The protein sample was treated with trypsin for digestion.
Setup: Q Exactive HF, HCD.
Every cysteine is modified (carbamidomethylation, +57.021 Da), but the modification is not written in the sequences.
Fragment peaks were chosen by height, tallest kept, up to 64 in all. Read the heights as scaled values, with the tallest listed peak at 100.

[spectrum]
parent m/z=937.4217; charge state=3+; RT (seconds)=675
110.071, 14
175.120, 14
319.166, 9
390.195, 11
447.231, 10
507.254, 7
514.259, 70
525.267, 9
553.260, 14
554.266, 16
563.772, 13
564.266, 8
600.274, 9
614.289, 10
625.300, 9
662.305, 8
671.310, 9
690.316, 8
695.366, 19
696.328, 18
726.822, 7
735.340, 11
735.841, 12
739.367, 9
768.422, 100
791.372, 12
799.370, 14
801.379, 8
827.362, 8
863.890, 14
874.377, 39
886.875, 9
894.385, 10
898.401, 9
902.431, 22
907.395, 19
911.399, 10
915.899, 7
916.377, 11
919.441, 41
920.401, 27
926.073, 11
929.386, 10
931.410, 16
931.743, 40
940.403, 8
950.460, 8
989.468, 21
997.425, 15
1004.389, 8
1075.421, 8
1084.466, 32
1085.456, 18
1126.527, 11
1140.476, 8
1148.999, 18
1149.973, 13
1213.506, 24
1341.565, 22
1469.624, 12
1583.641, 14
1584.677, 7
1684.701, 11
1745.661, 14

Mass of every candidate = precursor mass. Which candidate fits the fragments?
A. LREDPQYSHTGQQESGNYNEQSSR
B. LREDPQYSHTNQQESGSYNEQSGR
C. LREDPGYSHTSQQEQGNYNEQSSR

Answer: B
Matches (b and y ions) = 14 for A, 24 for B and 5 for C.

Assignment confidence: 0.99
Marked peaks:
y_1+	175.120
y_4+	447.231
y_6+	690.316
y_8+	940.403
y_9+	997.425
y_10+	1084.466
y_11+	1213.506
y_12+	1341.565
y_13+	1469.624
y_15+	1684.701
y_16++	911.399
y_20++	1148.999
b_4+	514.259
b_6+	739.367
b_7+	902.431
b_8+	989.468
b_9+	1126.527
b_9++	563.772
b_10++	614.289
b_11++	671.310
b_12++	735.340
b_13++	799.370
b_14++	863.890
b_15++	907.395
y_20-NH3++	1140.476
b_11-H2O++	662.305
b_12-NH3++	726.822
b_15-H2O++	898.401
parent-H2O+++	931.410
parent-NH3+++	931.743
imm H	110.071
b_12++ isotope	735.841